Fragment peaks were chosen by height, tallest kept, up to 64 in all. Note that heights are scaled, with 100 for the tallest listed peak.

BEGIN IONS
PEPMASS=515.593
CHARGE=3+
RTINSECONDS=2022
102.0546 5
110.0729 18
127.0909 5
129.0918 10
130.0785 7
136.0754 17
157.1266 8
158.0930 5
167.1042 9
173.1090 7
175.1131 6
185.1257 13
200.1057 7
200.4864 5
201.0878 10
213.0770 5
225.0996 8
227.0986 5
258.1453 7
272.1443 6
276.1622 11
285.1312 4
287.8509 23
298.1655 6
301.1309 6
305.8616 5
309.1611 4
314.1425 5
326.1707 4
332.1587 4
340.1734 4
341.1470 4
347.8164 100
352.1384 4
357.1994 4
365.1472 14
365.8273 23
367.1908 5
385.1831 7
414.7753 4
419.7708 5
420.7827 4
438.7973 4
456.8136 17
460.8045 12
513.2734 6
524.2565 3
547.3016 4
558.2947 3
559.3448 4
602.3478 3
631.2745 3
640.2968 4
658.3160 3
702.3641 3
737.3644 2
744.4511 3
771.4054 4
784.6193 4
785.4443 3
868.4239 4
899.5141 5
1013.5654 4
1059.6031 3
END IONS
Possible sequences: {"LAEAQAPMGEATVEK": "90%"}
Elemental formula: C65H109N17O24S
Theoretical neutral mass: 1543.7552 Da
Matched intensity: 8%
Source protein: Detergent sensitivity rescuer dtsR2 (Cgl0707, Q8NSG8)
Residues: 24-38
Species: Corynebacterium glutamicum
Neutral mass: 1543.757 Da
Peak labels: imm(E) at 102.05, b2 at 185.13, y2-H2O at 258.15, y7²⁺ at 367.19, b5 at 513.27, y5 at 547.30

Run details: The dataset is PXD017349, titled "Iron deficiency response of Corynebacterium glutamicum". Sample from Corynebacterium glutamicum ATCC 13032. The digestion used trypsin. Data were collected on TripleTOF 6600.